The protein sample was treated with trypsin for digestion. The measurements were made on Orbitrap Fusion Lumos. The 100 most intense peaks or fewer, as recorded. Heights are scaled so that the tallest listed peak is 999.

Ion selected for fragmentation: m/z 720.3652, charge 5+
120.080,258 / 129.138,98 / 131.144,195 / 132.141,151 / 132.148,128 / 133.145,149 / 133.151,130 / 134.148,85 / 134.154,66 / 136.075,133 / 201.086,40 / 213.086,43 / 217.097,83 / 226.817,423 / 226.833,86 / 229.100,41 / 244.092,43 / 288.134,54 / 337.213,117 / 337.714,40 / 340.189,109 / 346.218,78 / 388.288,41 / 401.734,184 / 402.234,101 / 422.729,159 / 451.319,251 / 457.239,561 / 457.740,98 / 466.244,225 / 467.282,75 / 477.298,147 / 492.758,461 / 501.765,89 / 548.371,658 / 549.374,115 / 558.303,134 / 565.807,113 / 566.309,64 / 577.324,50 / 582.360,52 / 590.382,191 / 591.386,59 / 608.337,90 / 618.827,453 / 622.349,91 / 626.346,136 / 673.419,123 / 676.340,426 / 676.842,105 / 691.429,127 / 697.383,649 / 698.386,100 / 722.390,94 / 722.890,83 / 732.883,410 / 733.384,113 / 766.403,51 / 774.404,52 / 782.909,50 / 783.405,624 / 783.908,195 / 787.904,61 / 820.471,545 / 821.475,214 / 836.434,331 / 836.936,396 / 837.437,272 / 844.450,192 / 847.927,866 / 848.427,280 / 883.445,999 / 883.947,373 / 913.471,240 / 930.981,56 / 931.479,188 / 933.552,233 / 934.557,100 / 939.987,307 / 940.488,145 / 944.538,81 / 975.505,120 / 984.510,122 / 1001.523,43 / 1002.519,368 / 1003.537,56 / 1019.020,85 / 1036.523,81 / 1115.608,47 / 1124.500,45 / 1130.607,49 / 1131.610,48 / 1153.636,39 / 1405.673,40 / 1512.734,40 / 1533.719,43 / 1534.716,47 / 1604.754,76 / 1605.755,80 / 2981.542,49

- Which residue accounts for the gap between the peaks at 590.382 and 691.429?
  The gap is 101.047, which matches threonine (T), residue mass 101.048.

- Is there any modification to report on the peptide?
  Yes. To be listed: a TMTpro tag on the N-terminus and a TMTpro tag on K27.

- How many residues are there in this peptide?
  27 residues in total.

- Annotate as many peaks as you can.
  y1 = 451.319, y2 = 548.371, y7 = 1130.607, y7^2 = 565.807, y8^2 = 622.349, y10^2 = 722.390, y11^2 = 787.904, y12^2 = 836.434, b2 = 477.298, b3 = 590.382, b4 = 691.429, b5 = 820.471, b6 = 933.552, b8 = 1153.636, b4-H2O = 673.419, imm Y = 136.075, reporter = 129.138, reporter = 131.144, reporter = 132.141, reporter = 132.148, reporter = 133.145, reporter = 133.151, reporter = 134.148, reporter = 134.154, y2 M+1 = 549.374, y7^2 M+1 = 566.309, b3 M+1 = 591.386, y10^2 M+1 = 722.890, b5 M+1 = 821.475, y12^2 M+1 = 836.936, y12^2 M+2 = 837.437, b6 M+1 = 934.557, y7 M+1 = 1131.610

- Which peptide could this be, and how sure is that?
  (tmtpro)-TALTELYGMENPSSQPMAELWMGAHPK(tmtpro), probability 0.99
Probable co-eluting peptide: (tmtpro)-FSSAFSALAETLDNQEEREK(tmtpro) (4+, m/z 720.88): b3 = 626.346, b4 = 697.383, b5 = 844.450, b6 = 931.479, b7 = 1002.519, b8 = 1115.608